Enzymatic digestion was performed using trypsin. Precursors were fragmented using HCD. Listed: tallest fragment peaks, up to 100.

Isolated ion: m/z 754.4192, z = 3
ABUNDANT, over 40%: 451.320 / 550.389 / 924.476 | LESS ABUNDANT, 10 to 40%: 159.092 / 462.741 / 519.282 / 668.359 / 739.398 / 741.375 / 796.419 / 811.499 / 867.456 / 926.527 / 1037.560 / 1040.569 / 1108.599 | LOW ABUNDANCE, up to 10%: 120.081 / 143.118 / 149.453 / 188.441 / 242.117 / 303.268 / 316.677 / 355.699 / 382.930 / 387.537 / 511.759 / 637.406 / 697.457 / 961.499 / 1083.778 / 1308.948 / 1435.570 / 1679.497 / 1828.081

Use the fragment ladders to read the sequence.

Precursor m/z = 754.4192, charge = 3+, neutral mass = 2260.236 Da.

Take water plus a proton (19.018) as the start and read the y series from the C-terminus:
y1 451.320: +432.302 = K(+304.21)
y2 550.389: +99.069 = V
y3 697.457: +147.068 = F
y4 811.499: +114.042 = N
y5 926.527: +115.028 = D
y6 1040.569: +114.042 = N
Gap between the last y ion and the whole peptide (MH+): 1220.67 = residues left unassigned

Here is the b series, read from the N-terminus and starting from a proton (1.007):
b ion 668.359: +667.352 = residues left unassigned
b ion 739.398: +71.039 = A
b ion 796.419: +57.021 = G
b ion 867.456: +71.037 = A
b ion 924.476: +57.020 = G
b ion 1037.560: +113.084 = L/I
b ion 1108.599: +71.039 = A

Between the cleavages of b 1108.599 and y 1040.569, by the precursor mass: 113.08 = L/I

Reading, N- to C-terminus: [gap 667.352]AGAGLALNDNFVK(+304.21) (unresolved stretches are given as masses). Each L may be isoleucine.

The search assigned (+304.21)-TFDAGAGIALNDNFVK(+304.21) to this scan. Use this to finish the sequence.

(+304.21)-TFD accounts for the 667.352 gap (calc. 667.350).
The peptide's calculated mass is 2260.235 Da.

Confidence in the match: confident
What each peak is: [(120.081, "imm F"), (451.320, "y1"), (550.389, "y2"), (668.359, "b3"), (697.457, "y3"), (739.398, "b4"), (796.419, "b5"), (811.499, "y4"), (867.456, "b6"), (924.476, "b7"), (926.527, "y5"), (1037.560, "b8"), (1040.569, "y6"), (1108.599, "b9")]